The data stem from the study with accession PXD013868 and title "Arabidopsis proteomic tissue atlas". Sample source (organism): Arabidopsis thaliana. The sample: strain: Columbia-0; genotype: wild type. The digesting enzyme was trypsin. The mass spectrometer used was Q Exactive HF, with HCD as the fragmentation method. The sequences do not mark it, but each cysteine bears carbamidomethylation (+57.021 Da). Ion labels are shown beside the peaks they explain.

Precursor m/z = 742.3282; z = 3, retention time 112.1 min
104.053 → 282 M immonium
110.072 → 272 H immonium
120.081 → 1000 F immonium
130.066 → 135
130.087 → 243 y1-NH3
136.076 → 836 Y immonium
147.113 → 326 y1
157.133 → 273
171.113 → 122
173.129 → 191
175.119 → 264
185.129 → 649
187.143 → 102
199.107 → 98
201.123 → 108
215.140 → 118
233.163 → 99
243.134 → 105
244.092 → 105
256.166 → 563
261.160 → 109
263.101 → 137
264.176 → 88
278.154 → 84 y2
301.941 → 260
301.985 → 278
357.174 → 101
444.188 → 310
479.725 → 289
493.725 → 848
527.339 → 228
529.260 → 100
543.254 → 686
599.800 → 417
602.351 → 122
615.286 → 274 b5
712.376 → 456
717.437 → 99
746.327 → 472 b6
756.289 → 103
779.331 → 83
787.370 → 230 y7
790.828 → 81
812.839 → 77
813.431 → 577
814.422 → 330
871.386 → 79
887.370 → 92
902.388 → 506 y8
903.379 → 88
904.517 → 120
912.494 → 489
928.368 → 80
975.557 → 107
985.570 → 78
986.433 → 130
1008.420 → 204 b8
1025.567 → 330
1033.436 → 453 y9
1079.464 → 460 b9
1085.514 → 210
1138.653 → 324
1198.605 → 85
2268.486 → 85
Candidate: HVYTNMFDALMDSTYSAMK 0.99
Formula: C97H145N23O31S3 | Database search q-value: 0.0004 | Precursor neutral mass: 2223.963 Da | Order not fixed by the main ion series: H1-N5, F7-D8, S13-A17